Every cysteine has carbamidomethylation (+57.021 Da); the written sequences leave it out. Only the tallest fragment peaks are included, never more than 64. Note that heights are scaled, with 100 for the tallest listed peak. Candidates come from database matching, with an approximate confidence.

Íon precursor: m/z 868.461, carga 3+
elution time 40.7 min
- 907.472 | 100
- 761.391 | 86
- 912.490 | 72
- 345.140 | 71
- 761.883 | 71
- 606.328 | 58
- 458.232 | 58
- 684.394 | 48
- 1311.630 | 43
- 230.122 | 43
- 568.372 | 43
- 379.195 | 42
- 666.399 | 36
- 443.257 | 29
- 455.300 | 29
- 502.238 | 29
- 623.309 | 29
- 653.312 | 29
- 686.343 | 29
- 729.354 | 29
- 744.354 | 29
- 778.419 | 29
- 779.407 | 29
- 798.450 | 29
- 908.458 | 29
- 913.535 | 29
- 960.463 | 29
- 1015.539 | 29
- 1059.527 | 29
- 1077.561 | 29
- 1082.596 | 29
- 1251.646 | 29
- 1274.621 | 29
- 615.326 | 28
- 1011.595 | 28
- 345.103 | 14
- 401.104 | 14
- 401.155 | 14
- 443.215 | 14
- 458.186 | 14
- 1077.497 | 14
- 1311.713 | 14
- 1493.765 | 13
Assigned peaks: 379.20 -> y3+ +MTK, 606.33 -> y6+ +GGI, 778.42 -> y8+ +TA, 907.47 -> y9+ +E, 1077.56 -> y11+ +GI, 1311.63 -> y13+ +SM(+15.99), 761.39 -> y15++ +PL, 1251.65 -> y24++, 345.14 -> b3+ +TQD, 458.23 -> b4+ +L, 684.39 -> b6+ +LL, 912.49 -> b8+ +LD, 1082.60 -> b10+ +VA
Shortlist: {"TQDLLLLDVAPLSM(+15.99)GIETAGGIMTK": "high, 99%"}
Molecular formula: C113H195N27O38S2
Explained intensity: 46%
Order not shown by the fragments: Q2-D3, L7-D8, V9-A10, P11-L12, S13-M14, G15-I16, T18-A19, G20-I22, M23-K25

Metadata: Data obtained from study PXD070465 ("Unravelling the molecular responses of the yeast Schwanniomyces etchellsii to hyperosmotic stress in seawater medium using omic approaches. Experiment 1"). Recorded for this sample: organism: Schwanniomyces etchellsii; strain: CECT 11406; material: yeast cells. Protein digestion was performed with trypsin. MS/MS acquired on TripleTOF 6600+.